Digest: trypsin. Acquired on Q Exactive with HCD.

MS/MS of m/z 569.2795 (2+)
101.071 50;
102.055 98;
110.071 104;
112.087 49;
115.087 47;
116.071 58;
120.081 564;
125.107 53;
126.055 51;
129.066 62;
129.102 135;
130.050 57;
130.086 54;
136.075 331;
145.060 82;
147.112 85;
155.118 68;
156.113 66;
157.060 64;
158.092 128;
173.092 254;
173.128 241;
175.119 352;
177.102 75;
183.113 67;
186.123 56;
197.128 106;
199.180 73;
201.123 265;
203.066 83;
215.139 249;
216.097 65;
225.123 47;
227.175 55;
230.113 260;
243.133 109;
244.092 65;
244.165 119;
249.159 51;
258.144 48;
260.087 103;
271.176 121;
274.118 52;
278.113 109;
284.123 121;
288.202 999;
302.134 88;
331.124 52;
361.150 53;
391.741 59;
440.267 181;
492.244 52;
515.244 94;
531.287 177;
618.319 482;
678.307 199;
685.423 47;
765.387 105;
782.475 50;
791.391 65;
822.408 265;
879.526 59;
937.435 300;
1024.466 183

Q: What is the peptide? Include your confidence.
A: LSDGFSGADLR
ID confidence: high

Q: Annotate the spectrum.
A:
175.12,y1
288.20,y2
531.29,y5
618.32,y6
765.39,y7
822.41,y8
937.44,y9
1024.47,y10
201.12,b2
158.09,y1-NH3
271.18,y2-NH3
183.11,b2-H2O
173.13,a2
101.07,int(GA-CO)
129.07,int(GA)
145.06,int(SG)
203.07,int(SD)
216.10,int(SGA)
244.09,int(GAD)
260.09,int(SDG)
331.12,int(SGAD)
112.09,imm(R-NH3)
120.08,imm(F)

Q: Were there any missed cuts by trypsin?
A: No missed sites.

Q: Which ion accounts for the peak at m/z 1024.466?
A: What appears at m/z 1024.466 is y10, namely the last 10 residues (SDGFSGADLR), charge 1+.

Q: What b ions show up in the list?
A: b2.